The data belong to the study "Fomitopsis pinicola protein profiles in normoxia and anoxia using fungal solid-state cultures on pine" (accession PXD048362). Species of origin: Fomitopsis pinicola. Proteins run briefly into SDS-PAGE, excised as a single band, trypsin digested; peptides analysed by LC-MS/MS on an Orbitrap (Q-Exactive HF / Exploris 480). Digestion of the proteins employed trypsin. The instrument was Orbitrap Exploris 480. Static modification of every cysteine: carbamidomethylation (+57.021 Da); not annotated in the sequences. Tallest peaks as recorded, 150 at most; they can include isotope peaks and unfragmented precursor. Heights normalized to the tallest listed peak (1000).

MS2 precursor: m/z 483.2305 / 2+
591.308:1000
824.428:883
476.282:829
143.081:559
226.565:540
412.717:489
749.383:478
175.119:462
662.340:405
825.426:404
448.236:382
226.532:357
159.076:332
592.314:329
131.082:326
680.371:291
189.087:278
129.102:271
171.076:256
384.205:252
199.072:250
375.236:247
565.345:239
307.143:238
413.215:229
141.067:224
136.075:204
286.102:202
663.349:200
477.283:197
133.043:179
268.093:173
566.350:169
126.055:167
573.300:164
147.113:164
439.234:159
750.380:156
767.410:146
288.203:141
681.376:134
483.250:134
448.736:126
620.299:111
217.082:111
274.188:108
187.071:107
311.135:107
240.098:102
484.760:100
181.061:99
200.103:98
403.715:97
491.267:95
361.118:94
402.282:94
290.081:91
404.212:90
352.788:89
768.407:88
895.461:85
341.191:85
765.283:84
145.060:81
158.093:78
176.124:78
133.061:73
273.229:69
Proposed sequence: ESSADTSLR
Match probability: 99%
Close rivals: none found
Intensity explained: 36% | Bonds covered: 7 of 8 | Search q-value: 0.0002 | Measured neutral mass: 964.446 Da
Identified fragments:
- 158.093: y1-NH3
- 175.119: y1
- 176.124: y1 iso1
- 189.087: a2
- 199.072: b2-H2O
- 217.082: b2
- 286.102: b3-H2O
- 288.203: y2
- 375.236: y3
- 476.282: y4
- 477.283: y4 iso1
- 573.300: y5-H2O
- 591.308: y5
- 592.314: y5 iso1
- 662.340: y6
- 663.349: y6 iso1
- 749.383: y7
- 750.380: y7 iso1